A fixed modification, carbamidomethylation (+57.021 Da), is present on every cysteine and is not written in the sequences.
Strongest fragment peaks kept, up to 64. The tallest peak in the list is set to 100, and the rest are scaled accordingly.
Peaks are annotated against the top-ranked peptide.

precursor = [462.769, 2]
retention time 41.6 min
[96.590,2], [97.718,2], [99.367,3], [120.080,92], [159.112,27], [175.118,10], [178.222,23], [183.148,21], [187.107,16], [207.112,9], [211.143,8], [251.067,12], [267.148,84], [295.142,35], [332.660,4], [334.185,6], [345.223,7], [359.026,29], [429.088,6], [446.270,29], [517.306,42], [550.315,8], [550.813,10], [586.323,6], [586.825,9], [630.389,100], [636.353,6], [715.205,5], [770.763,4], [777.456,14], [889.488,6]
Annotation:
mz,ion
175.12,y1
345.22,y3
446.27,y4
517.31,y5
630.39,y6
777.46,y7
295.14,b2
267.15,a2
120.08,F immonium
Proposed sequence: FFLATAVR
Posterior probability: 99%
PTMs: none
Elemental formula: C45H69N11O10
Intensity explained: 65%
Cleavages seen: 6 of 7
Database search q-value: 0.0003
Protein: Spore protein YkvP/CgeB glycosyl transferase-like domain-containing protein (MSMEI_5810, I7FTP4)
Neutral mass: 923.523 Da
Residues whose order the peaks leave open: A6-V7

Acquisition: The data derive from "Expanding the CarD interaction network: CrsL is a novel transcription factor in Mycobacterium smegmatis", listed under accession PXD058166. The sample was taken from Mycolicibacterium smegmatis. Recorded for this sample: material: cells; genotype: ApeB-FLAG; treatment: anhydrotetracycline induction; dose: 10 ng/mL anhydrotetracycline; time: stationary phase (24 h); medium: Middlebrook 7H9 with 0.2% glycerol and 0.05% Tween 80; extract: anti-FLAG immunoprecipitation eluate. The sample was digested using trypsin. Instrument = Orbitrap Fusion Lumos; fragmentation = HCD.